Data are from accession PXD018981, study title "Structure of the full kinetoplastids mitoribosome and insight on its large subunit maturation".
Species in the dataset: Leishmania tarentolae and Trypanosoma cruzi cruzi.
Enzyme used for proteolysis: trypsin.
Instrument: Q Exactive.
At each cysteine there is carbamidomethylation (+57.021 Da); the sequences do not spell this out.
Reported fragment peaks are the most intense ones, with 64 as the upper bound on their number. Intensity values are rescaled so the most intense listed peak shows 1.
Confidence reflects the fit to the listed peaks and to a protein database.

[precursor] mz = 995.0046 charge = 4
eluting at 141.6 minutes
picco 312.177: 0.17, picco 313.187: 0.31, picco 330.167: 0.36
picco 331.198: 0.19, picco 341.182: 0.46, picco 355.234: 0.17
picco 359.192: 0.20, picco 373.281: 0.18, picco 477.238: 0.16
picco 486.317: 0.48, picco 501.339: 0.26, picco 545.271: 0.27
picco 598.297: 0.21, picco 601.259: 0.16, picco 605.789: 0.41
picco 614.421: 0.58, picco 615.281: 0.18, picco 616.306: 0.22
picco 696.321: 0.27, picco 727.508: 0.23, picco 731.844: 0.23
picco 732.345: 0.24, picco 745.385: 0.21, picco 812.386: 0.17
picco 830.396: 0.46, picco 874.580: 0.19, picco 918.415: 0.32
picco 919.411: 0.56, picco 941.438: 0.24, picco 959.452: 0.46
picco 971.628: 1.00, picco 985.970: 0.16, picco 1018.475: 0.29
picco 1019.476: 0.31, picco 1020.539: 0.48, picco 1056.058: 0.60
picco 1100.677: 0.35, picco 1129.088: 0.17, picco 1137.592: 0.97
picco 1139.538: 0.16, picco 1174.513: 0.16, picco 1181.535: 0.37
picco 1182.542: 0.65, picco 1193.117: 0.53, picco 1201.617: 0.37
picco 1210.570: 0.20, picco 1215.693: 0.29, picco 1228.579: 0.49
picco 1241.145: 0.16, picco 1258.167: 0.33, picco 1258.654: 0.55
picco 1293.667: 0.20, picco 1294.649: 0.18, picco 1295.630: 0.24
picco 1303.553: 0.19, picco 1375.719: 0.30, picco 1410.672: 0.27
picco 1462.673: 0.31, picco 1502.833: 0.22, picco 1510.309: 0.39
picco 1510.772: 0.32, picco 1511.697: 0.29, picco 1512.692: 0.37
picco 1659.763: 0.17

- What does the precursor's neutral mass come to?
  Using (m/z − 1.00728) × 4, the mass is 3975.989 Da.

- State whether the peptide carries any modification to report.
  None to report.

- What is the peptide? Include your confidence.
    SGTIWADVEPTAYALQYASQANHSSLDEPFILQLLK (confidence 99%)

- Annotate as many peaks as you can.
  m/z 971.628: y8
m/z 1137.592: y20^2+
m/z 1056.058: y19^2+
m/z 614.421: y5
m/z 1193.117: y21-NH3^2+
m/z 1228.579: b12
m/z 486.317: y8^2+
m/z 1020.539: y18^2+
m/z 830.396: b8
m/z 959.452: b9
m/z 341.182: b4-H2O
m/z 1201.617: y21^2+
m/z 1100.677: y9
m/z 1258.167: y22^2+
m/z 313.187: internal ALQ
m/z 1462.673: b14
m/z 1215.693: y10
m/z 545.271: b5
m/z 501.339: y4
m/z 941.438: b9-H2O
m/z 727.508: y6
m/z 1502.833: y13
m/z 616.306: b6
m/z 598.297: b6-H2O
m/z 359.192: b4
m/z 1210.570: b12-H2O
m/z 1293.667: y23^2+
m/z 331.198: a4
m/z 874.580: y7
m/z 373.281: y3
m/z 355.234: internal ILQ
m/z 812.386: b8-H2O
m/z 1129.088: y20-NH3^2+
m/z 1139.538: b11-H2O

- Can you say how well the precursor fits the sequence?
  Using the theoretical m/z of 995.0046, one obtains an error of 0.0 ppm.